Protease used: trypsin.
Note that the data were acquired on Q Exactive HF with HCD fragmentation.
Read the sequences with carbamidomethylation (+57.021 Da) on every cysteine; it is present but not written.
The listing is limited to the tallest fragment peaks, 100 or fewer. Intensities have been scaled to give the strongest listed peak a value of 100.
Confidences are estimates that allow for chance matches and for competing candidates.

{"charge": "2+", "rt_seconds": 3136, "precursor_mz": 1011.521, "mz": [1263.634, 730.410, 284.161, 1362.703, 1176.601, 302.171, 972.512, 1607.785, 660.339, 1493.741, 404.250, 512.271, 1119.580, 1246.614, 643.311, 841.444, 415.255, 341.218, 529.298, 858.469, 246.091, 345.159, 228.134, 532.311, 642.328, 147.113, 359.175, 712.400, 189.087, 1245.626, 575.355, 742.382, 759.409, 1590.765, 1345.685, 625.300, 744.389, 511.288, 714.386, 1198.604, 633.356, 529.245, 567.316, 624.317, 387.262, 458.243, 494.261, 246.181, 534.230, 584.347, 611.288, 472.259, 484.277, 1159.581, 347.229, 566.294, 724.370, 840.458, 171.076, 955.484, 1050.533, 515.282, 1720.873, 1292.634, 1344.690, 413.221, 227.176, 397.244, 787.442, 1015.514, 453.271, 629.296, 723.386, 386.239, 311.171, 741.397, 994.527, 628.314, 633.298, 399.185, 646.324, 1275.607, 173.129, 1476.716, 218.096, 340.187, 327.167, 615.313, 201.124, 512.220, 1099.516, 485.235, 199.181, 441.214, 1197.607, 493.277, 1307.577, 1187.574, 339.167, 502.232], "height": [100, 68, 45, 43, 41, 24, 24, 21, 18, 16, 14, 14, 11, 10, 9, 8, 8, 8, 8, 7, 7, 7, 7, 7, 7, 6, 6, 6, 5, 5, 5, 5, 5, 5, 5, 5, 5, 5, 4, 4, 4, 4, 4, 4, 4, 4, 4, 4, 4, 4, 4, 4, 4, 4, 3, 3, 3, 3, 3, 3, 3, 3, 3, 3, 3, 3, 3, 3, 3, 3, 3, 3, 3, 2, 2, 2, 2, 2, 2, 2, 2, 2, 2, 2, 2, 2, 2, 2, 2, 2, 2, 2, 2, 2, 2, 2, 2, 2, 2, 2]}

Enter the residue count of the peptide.
The peptide has 19 residues.

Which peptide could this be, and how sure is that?
STLLNMVSGFNQPTQGTVK 99%

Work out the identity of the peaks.
147.113 is y1, 171.076 is b2-H2O, 173.129 is internal-TV-CO, 189.087 is b2, 199.181 is internal-LL-CO, 201.124 is internal-TV, 218.096 is internal-NM-CO, 227.176 is internal-LL, 228.134 is internal-LN, 246.091 is internal-NM, 246.181 is y2, 284.161 is b3-H2O, 302.171 is b3, 327.167 is internal-QPT, 341.218 is internal-LLN, 345.159 is internal-NMV, 347.229 is y3, 359.175 is internal-LNM, 386.239 is y4-H2O, 387.262 is a4, 397.244 is b4-H2O, 404.250 is y4, 415.255 is b4, 458.243 is internal-LNMV, 472.259 is internal-LLNM, 485.235 is internal-PTQGT, 511.288 is b5-H2O, 512.271 is b5-NH3, 515.282 is y5-NH3, 529.298 is b5, 532.311 is y5, 633.356 is y6, 642.328 is b6-H2O, 643.311 is b6-NH3, 660.339 is b6, 712.400 is y7-H2O, 730.410 is y7, 741.397 is b7-H2O, 742.382 is b7-NH3, 759.409 is b7, 840.458 is y8-H2O, 841.444 is y8-NH3, 858.469 is y8, 955.484 is y9-NH3, 972.512 is y9, 1050.533 is b10, 1119.580 is y10, 1159.581 is y11-NH3, 1176.601 is y11, 1245.626 is y12-H2O, 1246.614 is y12-NH3, 1263.634 is y12, 1275.607 is b12-NH3, 1292.634 is b12, 1344.690 is y13-H2O, 1345.685 is y13-NH3, 1362.703 is y13, 1476.716 is y14-NH3, 1493.741 is y14, 1590.765 is y15-NH3, 1607.785 is y15, 1720.873 is y16